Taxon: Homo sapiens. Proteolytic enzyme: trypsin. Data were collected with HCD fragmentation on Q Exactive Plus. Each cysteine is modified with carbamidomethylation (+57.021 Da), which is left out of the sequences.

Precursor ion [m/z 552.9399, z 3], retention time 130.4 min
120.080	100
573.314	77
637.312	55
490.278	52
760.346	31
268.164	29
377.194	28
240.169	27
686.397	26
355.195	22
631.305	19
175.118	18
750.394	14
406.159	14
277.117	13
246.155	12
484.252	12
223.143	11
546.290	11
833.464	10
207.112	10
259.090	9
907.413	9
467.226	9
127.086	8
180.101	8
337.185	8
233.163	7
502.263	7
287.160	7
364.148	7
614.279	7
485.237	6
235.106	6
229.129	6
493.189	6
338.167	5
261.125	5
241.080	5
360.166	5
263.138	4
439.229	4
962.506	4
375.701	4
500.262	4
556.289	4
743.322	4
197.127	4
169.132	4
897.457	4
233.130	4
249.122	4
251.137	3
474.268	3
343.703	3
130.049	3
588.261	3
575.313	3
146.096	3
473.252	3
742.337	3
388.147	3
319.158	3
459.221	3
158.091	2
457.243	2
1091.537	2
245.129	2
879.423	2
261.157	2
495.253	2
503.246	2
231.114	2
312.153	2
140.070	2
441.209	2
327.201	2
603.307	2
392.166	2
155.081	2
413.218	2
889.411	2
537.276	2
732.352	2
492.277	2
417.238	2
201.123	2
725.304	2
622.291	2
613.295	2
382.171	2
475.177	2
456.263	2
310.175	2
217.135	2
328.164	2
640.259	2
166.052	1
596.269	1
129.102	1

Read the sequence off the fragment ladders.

Precursor record: m/z 552.9399 | charge 3+ | neutral mass 1655.798 Da.

y-ion series, C-terminus onward, starting at 19.018 (water plus a proton):
y1 175.118: +156.100 = R
y2 246.155: +71.037 = A
y3 377.194: +131.039 = M
y4 490.278: +113.084 = L/I
y5 637.312: +147.034 = M(+15.99)
y6 750.394: +113.082 = L/I
y7 897.457: +147.063 = F
What remains between the final y ion and the whole peptide (MH+)? 759.35 = residues left unassigned

Reading the b ions from the N-terminus, with a proton (1.007) as the start:
b(n) 155.081: +154.074 = possibly G + P
b(n) 268.164: +113.083 = L/I
b(n) 355.195: +87.031 = S
b(n) 502.263: +147.068 = F
b(n) 631.305: +129.042 = E
b(n) 760.346: +129.041 = E
b(n) 907.413: +147.067 = F

These steps get as far as [154.074]LSFEEFLM[+15.9949]LMAR, leaving the gaps open. Leu and Ile weigh the same, so both are written L.

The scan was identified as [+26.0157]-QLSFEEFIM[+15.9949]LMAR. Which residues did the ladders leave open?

[+26.0157]-Q weighs 154.074, for the gap of 154.074.
Its calculated mass is 1655.805 Da, and the precursor gives 1655.798.

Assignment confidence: 90%
Assigned peaks: 120.080 [immonium F] | 127.086 [a1] | 155.081 [b1] | 158.091 [y1-NH3] | 175.118 [y1] | 201.123 [int(LS)] | 207.112 [int(SF-CO)] | 217.135 [int(LM-CO)] | 229.129 [y2-NH3] | 233.130 [int(IM[+15.9949]-CO)] | 233.163 [int(FI-CO)] | 235.106 [int(SF)] | 240.169 [a2] | 241.080 [int(EE-H2O)] | 245.129 [int(LM)] | 246.155 [y2] | 249.122 [int(FE-CO)] | 251.137 [b2-NH3] | 259.090 [int(EE)] | 261.125 [int(IM[+15.9949])] | 261.157 [int(FI)] | 268.164 [b2] | 277.117 [int(FE)] | 287.160 [y5-CH4SO²⁺] | 319.158 [y5²⁺] | 327.201 [a3] | 337.185 [b3-H2O] | 338.167 [b3-NH3] | 343.703 [y6-CH4SO²⁺] | 355.195 [b3] | 360.166 [y3-NH3] | 364.148 [int(SFE)] | 375.701 [y6²⁺] | 377.194 [y3] | 388.147 [int(FEE-H2O)] | 392.166 [int(M[+15.9949]LM)] | 406.159 [int(FEE)] | 473.252 [y4-NH3] | 474.268 [a4] | 484.252 [b4-H2O] | 485.237 [b4-NH3] | 490.278 [y4] | 493.189 [int(SFEE)] | 502.263 [b4] | 573.314 [y5-CH4SO] | 603.307 [a5] | 613.295 [b5-H2O] | 614.279 [b5-NH3] | 631.305 [b5] | 637.312 [y5] | 686.397 [y6-CH4SO] | 732.352 [a6] | 742.337 [b6-H2O] | 743.322 [b6-NH3] | 750.394 [y6] | 760.346 [b6] | 833.464 [y7-CH4SO] | 879.423 [a7] | 889.411 [b7-H2O] | 897.457 [y7] | 907.413 [b7] | 962.506 [y8-CH4SO]